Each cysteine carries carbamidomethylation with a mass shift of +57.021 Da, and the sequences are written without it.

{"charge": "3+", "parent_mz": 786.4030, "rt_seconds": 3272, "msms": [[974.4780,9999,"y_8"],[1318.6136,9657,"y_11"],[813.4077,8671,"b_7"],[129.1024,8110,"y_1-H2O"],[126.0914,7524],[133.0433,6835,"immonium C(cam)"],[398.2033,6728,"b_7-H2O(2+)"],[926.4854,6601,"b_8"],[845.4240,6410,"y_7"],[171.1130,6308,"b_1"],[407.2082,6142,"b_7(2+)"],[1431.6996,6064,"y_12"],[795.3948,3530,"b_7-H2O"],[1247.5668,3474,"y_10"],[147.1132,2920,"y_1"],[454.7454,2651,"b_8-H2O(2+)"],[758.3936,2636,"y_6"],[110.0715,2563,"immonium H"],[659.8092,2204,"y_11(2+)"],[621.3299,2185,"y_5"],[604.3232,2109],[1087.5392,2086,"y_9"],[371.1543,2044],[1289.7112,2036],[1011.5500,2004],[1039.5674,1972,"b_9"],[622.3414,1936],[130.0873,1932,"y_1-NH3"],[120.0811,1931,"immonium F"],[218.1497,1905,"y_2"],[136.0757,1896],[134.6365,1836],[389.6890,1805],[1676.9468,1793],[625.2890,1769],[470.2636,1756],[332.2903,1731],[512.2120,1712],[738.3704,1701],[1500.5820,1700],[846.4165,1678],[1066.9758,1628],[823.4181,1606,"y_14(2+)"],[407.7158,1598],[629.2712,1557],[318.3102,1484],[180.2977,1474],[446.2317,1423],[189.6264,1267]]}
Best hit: (+42.01)-KIDGQQTIIACIESHQFQAK
Confidence: probable
Competing matches: none
Mods: acetylation on the N-terminus | Chemical formula: C102H165N29O33S | Matched intensity: 71% | Bond coverage: 13 of 19 | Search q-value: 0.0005 | Protein's organism: Homo sapiens | Observed mass: 2356.187 Da | Residues the ladder does not order: I2-Q6, Q16-Q18

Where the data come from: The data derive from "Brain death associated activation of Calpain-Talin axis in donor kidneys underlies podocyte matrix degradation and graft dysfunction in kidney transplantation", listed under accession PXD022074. The analysed material came from Homo sapiens. Conditions of this sample: run type: fraction series; material: kidney cortex biopsy, pooled; fraction: gel slice 16. Protein digestion was performed with trypsin. Instrument used: Q Exactive HF.